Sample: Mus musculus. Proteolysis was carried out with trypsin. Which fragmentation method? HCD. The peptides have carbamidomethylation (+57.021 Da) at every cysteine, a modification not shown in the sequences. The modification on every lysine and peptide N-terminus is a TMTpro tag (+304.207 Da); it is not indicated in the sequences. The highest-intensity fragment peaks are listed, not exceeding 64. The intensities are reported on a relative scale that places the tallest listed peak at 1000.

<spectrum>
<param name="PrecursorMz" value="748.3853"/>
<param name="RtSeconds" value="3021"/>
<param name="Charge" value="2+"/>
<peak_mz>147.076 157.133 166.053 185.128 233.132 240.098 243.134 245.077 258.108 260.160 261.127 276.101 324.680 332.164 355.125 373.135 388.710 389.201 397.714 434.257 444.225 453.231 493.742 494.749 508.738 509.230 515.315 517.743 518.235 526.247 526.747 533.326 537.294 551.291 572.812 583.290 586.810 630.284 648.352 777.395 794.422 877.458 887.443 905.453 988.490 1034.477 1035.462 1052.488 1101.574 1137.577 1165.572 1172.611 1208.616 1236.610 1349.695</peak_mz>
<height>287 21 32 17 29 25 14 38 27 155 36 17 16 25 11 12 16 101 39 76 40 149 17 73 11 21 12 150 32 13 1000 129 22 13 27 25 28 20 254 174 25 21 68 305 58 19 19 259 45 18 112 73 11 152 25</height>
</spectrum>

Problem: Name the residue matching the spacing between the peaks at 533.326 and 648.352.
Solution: With a residue mass of 115.027, aspartate (D) matches the gap of 115.026.

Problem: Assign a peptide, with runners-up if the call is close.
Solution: EVDEQM(+15.99)LAIQ
Posterior probability: 0.99

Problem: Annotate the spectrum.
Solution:
| m/z | ion |
|---|---|
| 147.076 | y1 |
| 157.133 | LA-CO internal |
| 185.128 | LA internal |
| 233.132 | M(+15.99)L-CO internal |
| 240.098 | EQ-H2O internal |
| 243.134 | y2-NH3 |
| 245.077 | DE internal |
| 258.108 | EQ internal |
| 260.160 | y2 |
| 261.127 | M(+15.99)L internal |
| 276.101 | QM(+15.99) internal |
| 332.164 | M(+15.99)LA internal |
| 355.125 | DEQ-H2O internal |
| 373.135 | DEQ internal |
| 434.257 | b1 |
| 515.315 | b2-H2O |
| 533.326 | b2 |
| 648.352 | b3 |
| 777.395 | b4 |
| 877.458 | a5 |
| 887.443 | b5-H2O |
| 905.453 | b5 |
| 988.490 | b6-CH4SO |
| 1034.477 | b6-H2O |
| 1035.462 | b6-NH3 |
| 1052.488 | b6 |
| 1101.574 | b7-CH4SO |
| 1137.577 | a7 |
| 1165.572 | b7 |
| 1172.611 | b8-CH4SO |
| 1208.616 | a8 |
| 1236.610 | b8 |
| 1349.695 | b9 |

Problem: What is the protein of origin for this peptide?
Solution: Tubulin beta-3 chain (Tubb3, Q9ERD7), residues 325 to 334 (shared; other genes: 1).

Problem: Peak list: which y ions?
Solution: y1 and y2.